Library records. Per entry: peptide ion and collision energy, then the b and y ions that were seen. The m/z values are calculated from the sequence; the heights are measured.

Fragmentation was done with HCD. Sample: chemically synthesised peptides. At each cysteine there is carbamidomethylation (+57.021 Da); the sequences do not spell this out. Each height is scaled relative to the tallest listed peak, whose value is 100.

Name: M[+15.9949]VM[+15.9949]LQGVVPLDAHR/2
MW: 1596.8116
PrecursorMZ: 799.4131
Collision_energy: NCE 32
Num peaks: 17
175.12 42 y1
247.11 31 b2
312.18 8 y2
383.21 39 y3
394.15 51 b3
498.24 8 y4
507.23 9 b4
635.29 7 b5
692.31 6 b6
708.38 96 y6
791.38 8 b7
807.45 46 y7
906.52 14 y8
963.54 100 y9
1091.60 53 y10
1204.68 38 y11
1351.72 9 y12

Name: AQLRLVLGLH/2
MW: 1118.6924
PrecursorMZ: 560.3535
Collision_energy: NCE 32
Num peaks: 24
156.08 100 y1
200.10 4 b2
269.16 6 y2
313.19 1 b3
326.18 8 y3
341.22 1 b6(2+)
397.77 1 b7(2+)
404.26 1 y7(2+)
426.28 1 b8(2+)
439.27 5 y4
460.81 1 y8(2+)
469.29 2 b4
482.82 1 b9(2+)
524.83 1 y9(2+)
538.33 1 y5
582.37 2 b5
651.42 1 y6
681.44 6 b6
794.52 8 b7
807.52 1 y7
851.55 22 b8
920.60 2 y8
964.63 42 b9
1048.66 1 y9

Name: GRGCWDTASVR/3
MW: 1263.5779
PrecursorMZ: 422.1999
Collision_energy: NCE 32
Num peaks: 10
175.12 65 y1
271.15 7 b3
274.19 21 y2
361.22 97 y3
431.18 63 b4
432.26 95 y4
533.30 100 y5
617.26 16 b5
648.33 28 y6
732.29 45 b6

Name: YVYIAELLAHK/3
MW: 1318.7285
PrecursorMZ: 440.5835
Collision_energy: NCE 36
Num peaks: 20
147.11 13 y1
178.11 1 y3(2+)
234.65 3 y4(2+)
263.14 80 b2
284.17 100 y2
291.19 2 y5(2+)
355.21 63 y3
355.71 1 y6(2+)
391.23 3 y7(2+)
426.20 26 b3
447.77 2 y8(2+)
468.29 37 y4
529.31 1 y9(2+)
539.29 3 b4
581.38 24 y5
610.32 1 b5
710.42 14 y6
781.46 47 y7
894.54 8 y8
1057.60 1 y9

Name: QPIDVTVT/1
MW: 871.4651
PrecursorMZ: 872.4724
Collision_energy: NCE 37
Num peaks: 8
120.07 3 y1
219.13 15 y2
226.12 27 b2
339.20 100 b3
454.23 28 b4
553.30 17 b5
654.35 10 b6
753.41 13 b7

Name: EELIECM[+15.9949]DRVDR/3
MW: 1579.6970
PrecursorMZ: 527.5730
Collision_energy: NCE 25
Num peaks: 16
175.12 4 y1
259.09 8 b2
273.16 1 y4(2+)
290.15 1 y2
330.67 1 y5(2+)
372.18 3 b3
389.21 1 y3
404.19 4 y6(2+)
484.21 22 y7(2+)
485.26 1 b4
545.32 1 y4
548.73 100 y8(2+)
596.75 1 b9(2+)
605.27 47 y9(2+)
661.81 30 y10(2+)
726.33 1 y11(2+)